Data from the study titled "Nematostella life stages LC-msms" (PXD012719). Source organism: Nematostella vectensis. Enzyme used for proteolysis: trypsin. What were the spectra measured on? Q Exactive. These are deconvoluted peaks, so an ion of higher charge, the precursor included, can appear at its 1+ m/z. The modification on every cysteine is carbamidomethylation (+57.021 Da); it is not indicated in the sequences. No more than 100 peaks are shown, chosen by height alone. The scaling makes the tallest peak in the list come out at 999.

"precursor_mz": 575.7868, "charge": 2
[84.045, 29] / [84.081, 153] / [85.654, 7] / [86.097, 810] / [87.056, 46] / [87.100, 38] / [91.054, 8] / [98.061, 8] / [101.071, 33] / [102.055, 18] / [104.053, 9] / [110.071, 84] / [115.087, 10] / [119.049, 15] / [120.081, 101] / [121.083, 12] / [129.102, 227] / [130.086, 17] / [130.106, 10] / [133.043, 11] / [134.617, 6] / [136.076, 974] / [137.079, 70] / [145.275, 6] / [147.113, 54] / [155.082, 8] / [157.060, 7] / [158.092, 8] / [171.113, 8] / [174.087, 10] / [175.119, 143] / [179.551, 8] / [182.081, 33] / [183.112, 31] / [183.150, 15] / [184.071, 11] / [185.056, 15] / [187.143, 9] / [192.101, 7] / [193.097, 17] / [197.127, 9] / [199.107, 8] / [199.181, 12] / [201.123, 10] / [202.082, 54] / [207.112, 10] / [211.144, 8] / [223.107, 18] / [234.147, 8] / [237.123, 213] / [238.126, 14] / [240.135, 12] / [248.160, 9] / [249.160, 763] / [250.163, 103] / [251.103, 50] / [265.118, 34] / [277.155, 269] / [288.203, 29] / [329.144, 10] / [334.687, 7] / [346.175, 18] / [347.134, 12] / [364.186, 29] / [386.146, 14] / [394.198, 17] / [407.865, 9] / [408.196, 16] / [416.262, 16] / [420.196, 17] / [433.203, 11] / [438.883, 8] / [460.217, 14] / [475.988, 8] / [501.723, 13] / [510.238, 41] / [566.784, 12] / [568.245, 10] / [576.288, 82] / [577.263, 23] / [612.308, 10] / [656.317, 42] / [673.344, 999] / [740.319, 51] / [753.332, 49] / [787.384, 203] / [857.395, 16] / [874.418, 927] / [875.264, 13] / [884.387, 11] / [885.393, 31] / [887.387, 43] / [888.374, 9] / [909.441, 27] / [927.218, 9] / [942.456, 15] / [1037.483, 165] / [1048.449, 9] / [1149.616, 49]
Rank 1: IYSNPCQLR
Confidence: 0.99
Calculated mass: 1149.5601 Da | Mass error: -0.9 ppm
Peak identities: immonium Q-NH3 84.05 | immonium L/I 86.10 | immonium N 87.06 | immonium L/I 13C 87.10 | immonium Q 101.07 | immonium C(cam) 133.04 | immonium Y 136.08 | immonium Y 13C 137.08 | y_1-NH3 158.09 | int(SN-CO) 174.09 | y_1 175.12 | int(SN-H2O) 184.07 | int(SN) 202.08 | int(YS-CO) 223.11 | a_2 249.16 | a_2 13C 250.16 | int(YS) 251.10 | b_2 277.16 | y_2 288.20 | b_3-H2O 346.18 | b_3 364.19 | int(PCQ) 386.15 | y_6++ 394.20 | y_3 416.26 | b_4-H2O 460.22 | y_8-H2O++ 510.24 | precursor-H2O++ 566.78 | y_5-NH3 656.32 | y_5 673.34 | y_6 787.38 | y_7-NH3 857.40 | y_7 874.42 | y_8 1037.48